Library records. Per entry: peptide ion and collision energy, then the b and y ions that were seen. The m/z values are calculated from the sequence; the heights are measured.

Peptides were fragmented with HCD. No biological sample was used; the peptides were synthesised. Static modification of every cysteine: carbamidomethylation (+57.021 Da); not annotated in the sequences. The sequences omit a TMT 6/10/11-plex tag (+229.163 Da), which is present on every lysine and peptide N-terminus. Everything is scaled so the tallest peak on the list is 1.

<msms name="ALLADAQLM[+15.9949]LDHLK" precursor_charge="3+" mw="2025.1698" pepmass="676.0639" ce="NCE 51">
<mz_values>301.207 313.713 376.276 414.291 489.360 527.375 598.413 626.419 713.440 741.446 784.477 854.530 912.535</mz_values>
<intensity_values>0.49 0.06 0.57 0.66 0.41 0.54 0.26 0.15 1.00 0.04 0.17 0.02 0.09</intensity_values>
<assignment>"b1+" "y3++" "y1+" "b2+" "y2+" "b3+" "b4+" "y3+" "b5+" "y4+" "b6+" "y5+" "b7+"</assignment>
</msms>

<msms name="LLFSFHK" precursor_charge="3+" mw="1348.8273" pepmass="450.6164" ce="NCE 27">
<mz_values>257.171 330.705 343.254 374.221 376.276 447.755 456.338 487.787 504.297 513.335 603.407 660.403 690.439 747.435 837.507</mz_values>
<intensity_values>1.00 0.21 0.04 0.08 0.71 0.02 0.18 0.14 0.05 0.51 0.20 0.07 0.46 0.05 0.33</intensity_values>
<assignment>"y2++" "y3++" "b1+" "y4++" "y1+" "y5++" "b2+" "b6++" "y6++" "y2+" "b3+" "y3+" "b4+" "y4+" "b5+"</assignment>
</msms>

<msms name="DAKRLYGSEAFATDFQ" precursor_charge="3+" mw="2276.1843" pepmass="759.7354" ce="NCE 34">
<mz_values>147.076 294.145 345.197 465.300 521.842 603.374 631.885 675.401 739.922 775.441 848.975 884.493 935.017 992.531 1066.065</mz_values>
<intensity_values>0.22 0.07 0.26 0.05 0.02 0.06 0.02 0.04 0.60 0.77 0.58 0.27 0.06 1.00 0.05</intensity_values>
<assignment>"y1+" "y2+" "b1+" "b4++" "b5++" "b6++" "b7++" "b8++" "b9++" "b10++" "b11++" "b12++" "b13++" "b14++" "b15++"</assignment>
</msms>

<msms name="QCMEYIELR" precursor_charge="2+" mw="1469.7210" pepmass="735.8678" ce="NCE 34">
<mz_values>175.119 288.203 358.229 417.246 518.259 530.330 649.300 693.393 778.343 822.436 941.406 953.476 1054.490 1113.507 1183.532 1296.617</mz_values>
<intensity_values>0.53 1.00 0.25 0.06 0.13 0.04 0.11 0.16 0.48 0.04 0.39 0.06 0.17 0.14 0.31 0.07</intensity_values>
<assignment>"y1+" "y2+" "b1+" "y3+" "b2+" "y4+" "b3+" "y5+" "b4+" "y6+" "b5+" "y7+" "b6+" "y8+" "b7+" "b8+"</assignment>
</msms>

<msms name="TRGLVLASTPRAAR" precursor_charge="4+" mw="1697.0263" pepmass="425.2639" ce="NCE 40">
<mz_values>175.119 244.163 246.156 272.674 277.159 285.677 317.193 329.216 331.218 336.201 378.750 379.717 415.236 435.292 456.613 461.287 470.811 471.778 473.294 484.966 487.319 508.646 514.327 521.312 564.851 570.347 577.854 606.365 657.424 671.395 756.493 758.427 829.464 869.577 940.614 1027.646</mz_values>
<intensity_values>0.77 0.27 0.13 0.12 0.42 0.24 0.48 0.24 0.11 0.05 0.83 0.15 0.72 1.00 0.02 0.13 0.78 0.86 0.03 0.03 0.02 0.08 0.46 0.31 0.06 0.06 0.04 0.12 0.04 0.02 0.11 0.03 0.03 0.05 0.03 0.01</intensity_values>
<assignment>"y1+" "b2++" "y2+" "b3++" "y8+++" "y5++" "y3+" "b4++" "b1+" "y6++" "b5++" "y7++" "y8++" "b6++" "y13+++" "b11+++" "b7++" "y9++" "y4+" "b12+++" "b2+" "b13+++" "b8++" "y10++" "b9++" "y5+" "y11++" "y12++" "b4+" "y6+" "b5+" "y7+" "y8+" "b6+" "b7+" "b8+"</assignment>
</msms>

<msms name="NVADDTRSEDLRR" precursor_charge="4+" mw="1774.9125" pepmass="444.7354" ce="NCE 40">
<mz_values>166.114 175.119 222.656 280.169 331.220 344.213 344.856 388.206 443.282 501.264 514.319 609.302 629.346 666.815 667.326 744.373 845.420</mz_values>
<intensity_values>0.02 0.33 1.00 0.02 0.01 0.27 0.04 0.05 0.13 0.02 0.04 0.01 0.09 0.03 0.03 0.14 0.01</intensity_values>
<assignment>"y2++" "y1+" "y3++" "y4++" "y2+" "b1+" "y8+++" "y6++" "b2+" "b7++" "b3+" "b9++" "b4+" "b10++" "y11++" "b5+" "b6+"</assignment>
</msms>

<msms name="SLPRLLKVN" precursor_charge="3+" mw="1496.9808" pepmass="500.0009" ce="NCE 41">
<mz_values>133.061 232.129 317.202 342.224 430.286 455.308 527.339 534.858 589.387 591.400 702.471 815.555 909.608 1068.709</mz_values>
<intensity_values>0.13 0.03 0.33 0.22 1.00 0.03 0.03 0.08 0.20 0.25 0.17 0.12 0.16 0.05</intensity_values>
<assignment>"y1+" "y2+" "b1+" "b4++" "b2+" "b6++" "b3+" "y7++" "y3+" "y8++" "y4+" "y5+" "b6+" "y7+"</assignment>
</msms>

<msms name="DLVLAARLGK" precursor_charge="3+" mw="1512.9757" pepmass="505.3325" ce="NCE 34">
<mz_values>273.694 345.197 351.745 376.276 387.263 422.782 433.297 458.281 479.324 484.808 541.350 546.381 557.350 569.861 585.400 670.434 702.482 741.471 773.519 812.508 844.557 957.641 968.609 1056.709</mz_values>
<intensity_values>0.04 0.41 0.06 0.20 0.05 0.08 1.00 0.38 0.15 0.44 0.04 0.91 0.95 0.03 0.85 0.96 0.01 0.49 0.03 0.19 0.05 0.06 0.01 0.03</intensity_values>
<assignment>"y3++" "b1+" "y4++" "y1+" "y5++" "y6++" "y2+" "b2+" "y7++" "b7++" "b8++" "y3+" "b3+" "b9++" "y9++" "b4+" "y4+" "b5+" "y5+" "b6+" "y6+" "y7+" "b7+" "y8+"</assignment>
</msms>

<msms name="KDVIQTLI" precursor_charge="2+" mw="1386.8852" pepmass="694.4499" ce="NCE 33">
<mz_values>245.186 346.234 457.807 474.292 521.837 572.361 587.428 628.903 686.445 702.455 801.523 914.608 1042.666 1143.714</mz_values>
<intensity_values>0.05 0.01 0.20 0.01 0.63 1.00 0.02 0.61 0.07 0.05 0.04 0.06 0.05 0.02</intensity_values>
<assignment>"y2+" "y3+" "b4++" "y4+" "b5++" "b6++" "b1+" "b7++" "y6+" "b2+" "b3+" "b4+" "b5+" "b6+"</assignment>
</msms>